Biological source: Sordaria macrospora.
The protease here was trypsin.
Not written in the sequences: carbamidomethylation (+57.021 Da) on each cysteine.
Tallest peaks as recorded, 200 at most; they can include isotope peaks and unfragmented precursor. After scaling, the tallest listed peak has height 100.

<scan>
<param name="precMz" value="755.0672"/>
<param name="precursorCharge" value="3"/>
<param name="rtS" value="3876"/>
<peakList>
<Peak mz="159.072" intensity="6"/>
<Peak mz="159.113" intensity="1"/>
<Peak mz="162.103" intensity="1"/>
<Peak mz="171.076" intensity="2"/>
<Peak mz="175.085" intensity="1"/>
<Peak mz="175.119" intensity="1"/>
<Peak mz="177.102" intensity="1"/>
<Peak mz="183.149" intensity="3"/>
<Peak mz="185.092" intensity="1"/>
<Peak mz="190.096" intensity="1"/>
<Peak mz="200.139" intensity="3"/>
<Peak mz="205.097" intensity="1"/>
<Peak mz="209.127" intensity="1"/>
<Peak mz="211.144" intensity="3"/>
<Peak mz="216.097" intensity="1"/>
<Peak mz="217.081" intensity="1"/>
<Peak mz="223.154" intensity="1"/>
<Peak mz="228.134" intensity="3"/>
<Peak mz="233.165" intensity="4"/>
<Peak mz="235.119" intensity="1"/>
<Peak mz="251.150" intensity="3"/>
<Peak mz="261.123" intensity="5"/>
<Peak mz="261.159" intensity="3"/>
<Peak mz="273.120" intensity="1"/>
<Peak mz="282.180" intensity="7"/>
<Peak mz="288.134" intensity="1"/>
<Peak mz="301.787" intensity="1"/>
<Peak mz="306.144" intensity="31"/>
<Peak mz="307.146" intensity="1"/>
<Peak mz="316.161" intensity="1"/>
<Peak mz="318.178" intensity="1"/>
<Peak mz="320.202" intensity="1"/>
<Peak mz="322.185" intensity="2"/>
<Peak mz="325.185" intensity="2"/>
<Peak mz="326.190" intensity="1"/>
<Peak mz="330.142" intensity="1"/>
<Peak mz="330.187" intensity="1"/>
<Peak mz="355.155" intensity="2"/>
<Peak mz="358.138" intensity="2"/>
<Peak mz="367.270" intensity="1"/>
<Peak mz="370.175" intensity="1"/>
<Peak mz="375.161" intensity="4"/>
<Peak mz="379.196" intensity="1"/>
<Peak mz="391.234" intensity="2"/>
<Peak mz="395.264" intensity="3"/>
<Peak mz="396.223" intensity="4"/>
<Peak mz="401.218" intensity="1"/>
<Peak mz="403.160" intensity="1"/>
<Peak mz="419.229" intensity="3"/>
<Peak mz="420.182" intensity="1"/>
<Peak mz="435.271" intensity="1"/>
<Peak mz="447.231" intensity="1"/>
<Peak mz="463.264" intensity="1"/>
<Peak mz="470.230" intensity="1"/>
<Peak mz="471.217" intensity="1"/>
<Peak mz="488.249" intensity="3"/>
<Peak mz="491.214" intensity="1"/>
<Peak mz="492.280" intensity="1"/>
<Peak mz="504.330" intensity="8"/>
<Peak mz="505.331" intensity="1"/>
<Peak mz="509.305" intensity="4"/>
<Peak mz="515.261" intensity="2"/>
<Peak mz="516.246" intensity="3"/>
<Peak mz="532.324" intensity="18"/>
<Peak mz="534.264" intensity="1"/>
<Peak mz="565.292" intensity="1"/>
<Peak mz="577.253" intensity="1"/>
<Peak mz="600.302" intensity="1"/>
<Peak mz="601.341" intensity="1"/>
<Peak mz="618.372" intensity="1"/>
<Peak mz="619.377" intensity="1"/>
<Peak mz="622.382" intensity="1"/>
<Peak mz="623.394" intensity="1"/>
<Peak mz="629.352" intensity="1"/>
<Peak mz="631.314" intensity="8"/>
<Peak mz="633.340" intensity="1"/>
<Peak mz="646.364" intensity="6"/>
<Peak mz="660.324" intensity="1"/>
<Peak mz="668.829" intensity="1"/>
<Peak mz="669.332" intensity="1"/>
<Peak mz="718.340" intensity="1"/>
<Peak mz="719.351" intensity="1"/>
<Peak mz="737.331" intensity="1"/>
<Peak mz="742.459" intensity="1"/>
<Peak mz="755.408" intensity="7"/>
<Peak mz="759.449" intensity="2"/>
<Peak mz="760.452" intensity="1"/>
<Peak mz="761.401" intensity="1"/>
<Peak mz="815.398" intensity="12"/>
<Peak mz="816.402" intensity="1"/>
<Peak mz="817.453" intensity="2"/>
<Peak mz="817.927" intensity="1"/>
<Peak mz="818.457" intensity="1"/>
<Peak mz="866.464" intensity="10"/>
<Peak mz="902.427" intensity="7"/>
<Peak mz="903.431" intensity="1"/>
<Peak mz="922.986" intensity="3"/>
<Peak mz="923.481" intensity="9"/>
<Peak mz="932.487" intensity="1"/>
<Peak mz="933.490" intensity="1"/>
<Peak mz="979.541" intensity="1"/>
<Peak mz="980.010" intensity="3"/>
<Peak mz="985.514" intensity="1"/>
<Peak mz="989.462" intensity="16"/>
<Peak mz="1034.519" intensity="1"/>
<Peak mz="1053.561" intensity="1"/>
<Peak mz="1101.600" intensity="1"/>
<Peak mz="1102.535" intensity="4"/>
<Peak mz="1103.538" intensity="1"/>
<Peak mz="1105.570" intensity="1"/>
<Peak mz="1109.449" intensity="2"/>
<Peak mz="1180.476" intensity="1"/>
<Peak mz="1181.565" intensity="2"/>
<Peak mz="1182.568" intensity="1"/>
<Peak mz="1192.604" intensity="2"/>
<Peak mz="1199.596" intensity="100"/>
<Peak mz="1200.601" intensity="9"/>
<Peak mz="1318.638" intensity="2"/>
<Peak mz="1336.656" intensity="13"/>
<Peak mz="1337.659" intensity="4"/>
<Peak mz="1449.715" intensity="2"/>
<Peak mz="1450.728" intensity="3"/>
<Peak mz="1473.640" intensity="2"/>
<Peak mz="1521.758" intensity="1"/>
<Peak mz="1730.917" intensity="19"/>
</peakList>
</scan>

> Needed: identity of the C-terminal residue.
R (arginine).

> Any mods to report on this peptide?
No, there is none to report.

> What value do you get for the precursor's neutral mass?
Mass (neutral) 2262.180 Da, computed as (m/z − 1.00728) × 3.

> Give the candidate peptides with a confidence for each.
  TGFLNPLALHPISSPSPSGQSR (99%)

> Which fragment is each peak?
175.119: y1
177.102: int GF-CO
183.149: int PL-CO
185.092: int SP
200.139: int LN-CO
205.097: int GF
211.144: int PL
216.097: int QS
223.154: int LH-CO
228.134: int LN
233.165: int FL-CO
235.119: int HP
251.150: int LH
261.159: int FL
273.120: int SGQ
282.180: int PLA
288.134: b3-H2O
306.144: b3
307.146: b3 isotope
316.161: y6(2+)
318.178: int GFL
322.185: int ALH
325.185: int LNP
326.190: int LNP isotope
391.234: a4
395.264: int PLAL
396.223: int NPLA
401.218: b4-H2O
419.229: b4
435.271: int LALH
447.231: y4
515.261: b5-H2O
516.246: b5-NH3
532.324: int PLALH
534.264: y5
600.302: y12(2+)
629.352: b12-NH3(2+)
631.314: y6
660.324: y13-NH3(2+)
668.829: y13(2+)
718.340: y7
815.398: y8
816.402: y8 isotope
902.427: y9
903.431: y9 isotope
922.986: y18(2+)
989.462: y10
1102.535: y11
1103.538: y11 isotope
1199.596: y12
1200.601: y12 isotope
1318.638: y13-H2O
1336.656: y13
1337.659: y13 isotope
1730.917: y17

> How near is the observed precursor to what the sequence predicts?
Since the calculated m/z is 755.0658, the error works out to +1.8 ppm.

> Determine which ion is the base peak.
That's y12 at m/z 1199.596, in other words the last 12 residues (PISSPSPSGQSR), charge 1+.

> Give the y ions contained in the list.
y1, y4, y5, y6, y7, y8, y9, y10, y11, y12, y13, y17 and y18.